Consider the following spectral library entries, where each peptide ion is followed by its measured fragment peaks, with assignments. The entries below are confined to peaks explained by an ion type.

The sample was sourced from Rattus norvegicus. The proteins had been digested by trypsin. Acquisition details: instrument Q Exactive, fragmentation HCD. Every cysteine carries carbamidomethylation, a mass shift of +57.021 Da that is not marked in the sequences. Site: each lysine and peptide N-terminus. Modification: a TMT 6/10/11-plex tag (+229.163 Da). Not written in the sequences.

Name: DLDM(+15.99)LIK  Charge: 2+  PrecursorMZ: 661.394
1) (629.393, 1.000) "prec-CH4SO 2+"
2) (573.307, 0.156) "b3"
3) (230.170, 0.127) "intact tag"
4) (376.275, 0.110) "y1"
5) (685.479, 0.096) "y4-CH4SO"
6) (345.196, 0.092) "b1"
7) (769.429, 0.077) "b5-CH4SO"
8) (656.345, 0.055) "b4-CH4SO"
9) (882.509, 0.046) "b6-CH4SO"
10) (489.359, 0.044) "y2"
11) (545.312, 0.039) "a3"
12) (913.592, 0.039) "y6-CH4SO"
13) (458.280, 0.038) "b2"
14) (800.508, 0.035) "y5-CH4SO"
15) (602.443, 0.032) "y3"
16) (430.285, 0.025) "a2"
17) (720.341, 0.018) "b4"
18) (317.202, 0.016) "a1"
19) (833.426, 0.015) "b5"
P(correct): 0.99

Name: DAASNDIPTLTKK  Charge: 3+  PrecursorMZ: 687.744
1) (803.372, 1.000) "b6"
2) (573.386, 0.400) "y6 2+"
3) (1145.765, 0.370) "y6"
4) (230.170, 0.352) "intact tag"
5) (916.452, 0.221) "b7"
6) (487.270, 0.213) "b3"
7) (376.275, 0.178) "y1"
8) (629.928, 0.162) "y7 2+"
9) (834.576, 0.140) "y3"
10) (416.233, 0.138) "b2"
11) (345.196, 0.125) "b1"
12) (574.304, 0.079) "b4"
13) (1048.713, 0.072) "y5"
14) (733.535, 0.067) "y2"
15) (388.239, 0.063) "a2"
16) (947.668, 0.056) "y4"
17) (682.069, 0.049) "prec-NH3 3+"
18) (474.335, 0.032) "y4 2+"
19) (417.793, 0.031) "y3 2+"
20) (1096.538, 0.026) "b9-H2O"
21) (317.108, 0.024) "internal SND"
22) (199.107, 0.024) "internal PT"
23) (843.475, 0.020) "b12 2+"
24) (564.383, 0.020) "y6-H2O 2+"
25) (524.861, 0.019) "y5 2+"
26) (681.745, 0.018) "prec-H2O 3+"
27) (556.295, 0.018) "b4-H2O"
28) (823.494, 0.017) "y11 2+"
P(correct): 0.99

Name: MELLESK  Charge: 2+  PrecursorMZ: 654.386
1) (230.170, 1.000) "intact tag"
2) (490.252, 0.634) "b2"
3) (603.336, 0.443) "b3"
4) (845.463, 0.428) "b5"
5) (463.307, 0.405) "y2"
6) (716.419, 0.352) "b4"
7) (376.275, 0.351) "y1"
8) (592.349, 0.321) "y3"
9) (705.433, 0.296) "y4"
10) (947.559, 0.268) "y6"
11) (361.210, 0.249) "b1"
12) (818.518, 0.245) "y5"
13) (333.215, 0.174) "a1"
14) (462.259, 0.146) "a2"
15) (932.491, 0.132) "b6"
16) (575.343, 0.107) "a3"
17) (645.379, 0.093) "prec-H2O 2+"
18) (817.471, 0.063) "a5"
19) (574.344, 0.030) "y3-H2O"
P(correct): 0.98